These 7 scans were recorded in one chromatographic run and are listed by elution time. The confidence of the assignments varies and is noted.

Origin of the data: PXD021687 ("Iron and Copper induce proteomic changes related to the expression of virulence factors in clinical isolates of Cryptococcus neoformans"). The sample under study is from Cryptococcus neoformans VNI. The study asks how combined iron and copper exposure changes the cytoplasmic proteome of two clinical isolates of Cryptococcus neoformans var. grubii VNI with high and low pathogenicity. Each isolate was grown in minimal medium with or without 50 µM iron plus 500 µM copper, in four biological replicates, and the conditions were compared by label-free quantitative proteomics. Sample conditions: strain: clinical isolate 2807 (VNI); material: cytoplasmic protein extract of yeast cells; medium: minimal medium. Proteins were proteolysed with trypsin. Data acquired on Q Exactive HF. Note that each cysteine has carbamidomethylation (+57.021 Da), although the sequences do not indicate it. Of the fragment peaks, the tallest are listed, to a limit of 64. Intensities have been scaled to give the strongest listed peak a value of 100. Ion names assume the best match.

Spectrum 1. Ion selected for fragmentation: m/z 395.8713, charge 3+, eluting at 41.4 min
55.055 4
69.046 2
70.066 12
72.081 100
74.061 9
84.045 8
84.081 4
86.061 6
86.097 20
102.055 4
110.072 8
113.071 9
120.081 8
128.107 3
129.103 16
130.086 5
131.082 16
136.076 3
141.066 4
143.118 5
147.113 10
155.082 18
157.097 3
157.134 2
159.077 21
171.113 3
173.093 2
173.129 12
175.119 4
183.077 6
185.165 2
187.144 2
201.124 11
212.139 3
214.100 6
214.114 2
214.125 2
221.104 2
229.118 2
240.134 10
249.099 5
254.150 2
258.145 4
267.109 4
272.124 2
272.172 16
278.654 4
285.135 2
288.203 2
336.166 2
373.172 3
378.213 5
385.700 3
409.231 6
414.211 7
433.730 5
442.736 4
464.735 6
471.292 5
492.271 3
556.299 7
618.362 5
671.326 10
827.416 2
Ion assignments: immonium P = 70.066; immonium V = 72.081; immonium T = 74.061; immonium H = 110.072; immonium F = 120.081; internal GV-CO = 129.103; a2 = 131.082; b2-H2O = 141.066; internal GV = 157.097; b2 = 159.077; internal TV-CO = 173.129; y1 = 175.119; internal TV = 201.124; b3-H2O = 240.134; b3 = 258.145; internal GVD = 272.124; y2 = 272.172; y4++ = 278.654; internal FH = 285.135; y5++ = 336.166; internal TGVD = 373.172; y6++ = 385.700; y3 = 409.231; y7++ = 414.211; y8++ = 464.735; y4 = 556.299; y5 = 671.326; y7 = 827.416
Top hit: GTVTGVDFHPR - 0.99
PTMs: none
Intensity explained: 64%
Precursor neutral mass: 1184.592 Da
Residues the ladder does not order: G1-T2

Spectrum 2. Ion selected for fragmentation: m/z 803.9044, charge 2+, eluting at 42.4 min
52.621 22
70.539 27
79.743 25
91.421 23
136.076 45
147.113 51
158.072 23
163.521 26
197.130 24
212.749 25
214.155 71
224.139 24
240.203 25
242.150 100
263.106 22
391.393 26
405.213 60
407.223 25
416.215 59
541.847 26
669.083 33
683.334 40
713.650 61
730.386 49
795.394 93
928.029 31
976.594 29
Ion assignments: immonium Y = 136.076; y1 = 147.113; a2 = 214.155; b2-H2O = 224.139; b2 = 242.150; b3 = 405.213; y4 = 416.215; y13++ = 683.334; y7 = 730.386; prec-NH3++ = 795.394
Top hit: QLYCGAAIGTRPGDK - 0.90
PTMs: only the fixed ones
Intensity explained: 55%
Precursor neutral mass: 1605.794 Da
Residues the ladder does not order: Q1-L2, C4-I8, G9-R11, P12-D14

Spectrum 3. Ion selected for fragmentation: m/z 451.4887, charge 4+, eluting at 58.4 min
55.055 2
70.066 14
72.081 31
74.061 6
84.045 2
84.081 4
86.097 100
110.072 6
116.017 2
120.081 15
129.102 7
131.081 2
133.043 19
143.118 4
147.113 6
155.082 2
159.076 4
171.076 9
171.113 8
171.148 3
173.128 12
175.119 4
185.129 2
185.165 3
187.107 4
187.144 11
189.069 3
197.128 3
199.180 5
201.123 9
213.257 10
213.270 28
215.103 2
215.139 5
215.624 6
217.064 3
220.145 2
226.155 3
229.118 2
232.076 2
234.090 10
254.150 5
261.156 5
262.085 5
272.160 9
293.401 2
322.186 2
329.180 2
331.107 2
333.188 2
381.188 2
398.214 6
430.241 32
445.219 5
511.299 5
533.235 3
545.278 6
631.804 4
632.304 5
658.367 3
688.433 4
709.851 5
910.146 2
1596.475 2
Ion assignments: immonium P = 70.066; immonium V = 72.081; immonium T = 74.061; immonium E-H2O = 84.045; immonium L/I = 86.097; immonium H = 110.072; internal GT-CO = 131.081; immonium C(cam) = 133.043; a2 = 143.118; internal PG = 155.082; internal GT = 159.076; b2 = 171.113; y1 = 175.119; internal TL-CO = 187.144; internal VP = 197.128; internal TL = 215.139; y4++ = 215.624; b3-H2O = 254.150; b3 = 272.160; internal GTLG = 329.180; y3 = 333.188; y4 = 430.241; y5-H2O = 511.299; y11++ = 631.804; y11++ isotope = 632.304; y13++ = 709.851
Top hit: LGTLGVGLEHCHVPGTR - 0.90
PTMs: only the fixed ones
Intensity explained: 60%
Precursor neutral mass: 1801.926 Da
Residues the ladder does not order: L1-G2, G5-V6, G7-V13, G15-T16

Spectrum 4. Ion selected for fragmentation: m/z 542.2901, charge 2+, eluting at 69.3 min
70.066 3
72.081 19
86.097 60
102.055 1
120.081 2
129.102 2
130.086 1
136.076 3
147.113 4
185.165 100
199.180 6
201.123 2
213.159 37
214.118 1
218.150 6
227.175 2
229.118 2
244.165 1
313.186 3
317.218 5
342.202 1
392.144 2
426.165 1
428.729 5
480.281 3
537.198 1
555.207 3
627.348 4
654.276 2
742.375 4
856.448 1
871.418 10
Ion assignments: immonium V = 72.081; immonium L/I = 86.097; immonium E = 102.055; immonium F = 120.081; y1-H2O = 129.102; y1-NH3 = 130.086; immonium Y = 136.076; y1 = 147.113; a2 = 185.165; y2-NH3 = 201.123; b2 = 213.159; y2 = 218.150; internal VE = 229.118; y3 = 317.218; b3 = 342.202; internal EDF = 392.144; internal DFY = 426.165; y4 = 480.281; internal EDFY = 555.207; y5 = 627.348; y6 = 742.375; y7 = 871.418
Top hit: LVEDFYVAK - 0.99
PTMs: none
Intensity explained: 92%
Precursor neutral mass: 1082.566 Da
Residues the ladder does not order: L1-V2

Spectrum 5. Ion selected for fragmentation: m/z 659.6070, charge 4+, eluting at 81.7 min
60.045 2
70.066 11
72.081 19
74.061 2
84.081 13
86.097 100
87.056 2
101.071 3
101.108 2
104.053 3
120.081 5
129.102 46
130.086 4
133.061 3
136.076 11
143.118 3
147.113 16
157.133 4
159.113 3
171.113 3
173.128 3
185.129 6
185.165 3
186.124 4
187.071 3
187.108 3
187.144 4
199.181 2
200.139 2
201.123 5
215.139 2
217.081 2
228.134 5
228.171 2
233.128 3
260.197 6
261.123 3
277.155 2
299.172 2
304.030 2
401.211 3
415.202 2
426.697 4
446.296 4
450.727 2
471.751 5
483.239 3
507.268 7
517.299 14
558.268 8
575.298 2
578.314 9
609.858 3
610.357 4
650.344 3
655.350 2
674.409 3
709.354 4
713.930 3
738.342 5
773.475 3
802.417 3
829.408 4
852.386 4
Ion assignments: immonium S = 60.045; immonium P = 70.066; immonium V = 72.081; y1++ = 74.061; immonium K-NH3 = 84.081; immonium L/I = 86.097; immonium N = 87.056; a1 = 101.108; y1-H2O = 129.102; y1-NH3 = 130.086; immonium Y = 136.076; internal LG-CO = 143.118; y1 = 147.113; internal SV-CO = 159.113; internal LG = 171.113; internal GK = 186.124; internal SV = 187.108; internal NL-CO = 200.139; y4-NH3++ = 215.139; internal NL = 228.134; b2 = 228.171; internal PY-CO = 233.128; y2 = 260.197; internal PY = 261.123; y4 = 446.296; y9++ = 517.299; b11-H2O++ = 578.314; y11++ = 609.858; y11++ isotope = 610.357; prec-NH3++++ = 655.350; y6 = 674.409; b13++ = 709.354; y7 = 773.475
Top hit: KVNLGVGAYRDEDGKPYVLDSVLK - 0.90
PTMs: none
Intensity explained: 74%
Precursor neutral mass: 2634.399 Da
Residues the ladder does not order: K1-V2, N3-D13, G14-K15, P16-Y17, L19-D20, S21-V22

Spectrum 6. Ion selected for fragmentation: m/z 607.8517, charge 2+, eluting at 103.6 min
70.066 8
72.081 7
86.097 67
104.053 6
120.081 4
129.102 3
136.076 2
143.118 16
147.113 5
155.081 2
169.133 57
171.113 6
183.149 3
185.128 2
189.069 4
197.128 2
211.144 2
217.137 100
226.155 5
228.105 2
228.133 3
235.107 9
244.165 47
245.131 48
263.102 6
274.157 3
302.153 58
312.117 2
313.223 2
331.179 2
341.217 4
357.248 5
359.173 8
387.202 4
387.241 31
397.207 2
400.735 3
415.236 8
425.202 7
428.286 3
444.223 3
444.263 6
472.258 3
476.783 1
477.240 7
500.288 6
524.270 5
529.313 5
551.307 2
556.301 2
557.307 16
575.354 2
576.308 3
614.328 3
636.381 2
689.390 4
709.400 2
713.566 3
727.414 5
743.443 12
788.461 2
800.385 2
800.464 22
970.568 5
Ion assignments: immonium P = 70.066; immonium L/I = 86.097; immonium M = 104.053; immonium F = 120.081; y1-H2O = 129.102; internal GI-CO = 143.118; y1 = 147.113; internal GP = 155.081; internal GI = 171.113; internal IP-CO = 183.149; internal AI = 185.128; internal MG = 189.069; internal IP = 211.144; a2 = 217.137; y2-H2O = 226.155; internal GIG = 228.133; y2 = 244.165; b2 = 245.131; a3 = 274.157; b3 = 302.153; y3 = 357.248; internal MGIG = 359.173; internal PAFA = 387.202; a4 = 387.241; y8++ = 400.735; b4 = 415.236; y4 = 428.286; a5 = 444.263; b5 = 472.258; internal PAFAI = 500.288; y11++ = 551.307; y5 = 575.354; y7 = 743.443; y8 = 800.464; y10 = 970.568
Top hit: LMGIGPAFAIPK - 0.99
PTMs: none
Intensity explained: 75%
Precursor neutral mass: 1213.689 Da
Residues the ladder does not order: P6-A7

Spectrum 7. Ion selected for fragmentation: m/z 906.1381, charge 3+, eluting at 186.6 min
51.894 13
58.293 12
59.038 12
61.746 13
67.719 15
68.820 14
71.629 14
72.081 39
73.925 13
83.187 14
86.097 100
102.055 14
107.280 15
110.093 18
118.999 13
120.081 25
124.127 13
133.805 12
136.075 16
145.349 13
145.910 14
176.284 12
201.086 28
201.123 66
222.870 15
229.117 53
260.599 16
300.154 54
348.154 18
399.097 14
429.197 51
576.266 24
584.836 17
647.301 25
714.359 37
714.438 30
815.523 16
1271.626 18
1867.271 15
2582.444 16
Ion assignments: immonium V = 72.081; immonium L/I = 86.097; immonium E = 102.055; immonium F = 120.081; immonium Y = 136.075; internal AE = 201.086; a2 = 201.123; b2 = 229.117; b3 = 300.154; internal AEF = 348.154; b4 = 429.197; b5 = 576.266; b6 = 647.301
Top hit: DLAEFALANAIYTALVEGHAAEISAR - 0.60
Precursor neutral mass: 2715.392 Da